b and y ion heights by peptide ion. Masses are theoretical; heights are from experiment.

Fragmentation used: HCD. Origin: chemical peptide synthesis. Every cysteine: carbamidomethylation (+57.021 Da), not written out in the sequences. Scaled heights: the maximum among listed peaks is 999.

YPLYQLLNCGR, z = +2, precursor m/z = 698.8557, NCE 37
175.119/105 y1
232.140/65 y2
261.123/442 b2
374.207/287 b3
392.171/88 y3
430.724/6 y7++
506.214/269 y4
537.271/56 b4
617.324/42 y10++
619.298/464 y5
665.329/10 b5
732.382/561 y6
860.441/673 y7
1023.504/999 y8
1136.588/487 y9
1233.641/103 y10

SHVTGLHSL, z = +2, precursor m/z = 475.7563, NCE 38
110.071/770 immonium H
132.102/38 y1
219.134/66 y2
225.098/999 b2
314.177/5 y6++
324.167/165 b3
356.193/179 y3
366.693/54 b7++
410.209/24 b8++
425.214/23 b4
432.240/14 y8++
469.277/12 y4
482.236/106 b5
526.298/29 y5
595.320/177 b6
627.346/62 y6
726.414/44 y7
732.379/3 b7

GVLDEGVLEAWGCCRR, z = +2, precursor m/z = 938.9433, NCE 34
157.097/78 b2
175.119/168 y1
270.181/35 b3
385.208/30 b4
514.251/48 b5
547.735/51 y8++
571.272/33 b6
604.277/59 y9++
653.811/35 y10++
682.322/400 y11++
746.843/999 y12++
804.356/89 y13++
860.898/71 y14++
910.433/28 y15++
965.419/53 y7
1094.462/30 y8
1207.546/50 y9
1720.789/95 y14

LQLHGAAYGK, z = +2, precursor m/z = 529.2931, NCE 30
147.113/191 y1
204.134/353 y2
242.150/999 b2
352.180/336 y7++
355.234/113 b3
367.198/142 y3
408.722/311 y8++
438.235/86 y4
472.751/187 y9++
492.293/87 b4
509.272/95 y5
549.314/21 b5
566.293/706 y6
620.352/86 b6
691.389/199 b7
703.352/862 y7
816.436/864 y8
854.452/122 b8
911.473/111 b9
944.495/24 y9

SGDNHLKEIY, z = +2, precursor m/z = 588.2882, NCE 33
145.061/164 b2
182.081/826 y1
260.088/166 b3
295.165/400 y2
374.131/56 b4
376.688/143 b7++
401.727/60 y6++
424.208/31 y3
441.209/999 b8++
458.748/102 y7++
497.751/593 b9++
511.190/535 b5
516.261/52 y8++
544.772/66 y9++
552.303/207 y4
624.274/790 b6
665.387/111 y5
752.369/402 b7
802.446/108 y6
881.411/823 b8
916.489/26 y7
994.495/243 b9
1031.516/14 y8

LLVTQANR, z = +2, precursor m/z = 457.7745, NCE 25
175.119/24 y1
227.175/644 b2
244.632/11 y4++
289.162/27 y2
295.156/37 y5++
326.244/78 b3
344.690/105 y6++
360.199/99 y3
401.233/32 y7++
427.292/28 b4
488.258/166 y4
555.350/7 b5
589.305/695 y5
626.387/2 b6
688.374/999 y6
801.458/92 y7

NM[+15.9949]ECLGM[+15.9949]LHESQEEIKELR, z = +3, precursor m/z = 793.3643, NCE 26
175.119/53 y1
262.086/590 b2
288.203/220 y2
329.716/13 y5++
391.128/227 b3
417.246/55 y3
545.341/60 y4
551.159/89 b4
566.304/73 y9++
624.246/19 b10++
630.825/83 y10++
658.425/62 y5
664.243/58 b5
699.355/176 y11++
755.897/100 y12++
796.313/25 b13++
829.414/101 y13++
857.925/883 y14++
860.834/42 b14++
914.467/359 y15++
916.510/94 y7
994.482/643 y16++
1044.568/42 y8
1045.945/116 b17++
1059.004/999 y17++
1102.487/20 b18++
1131.600/55 y9
1260.643/32 y10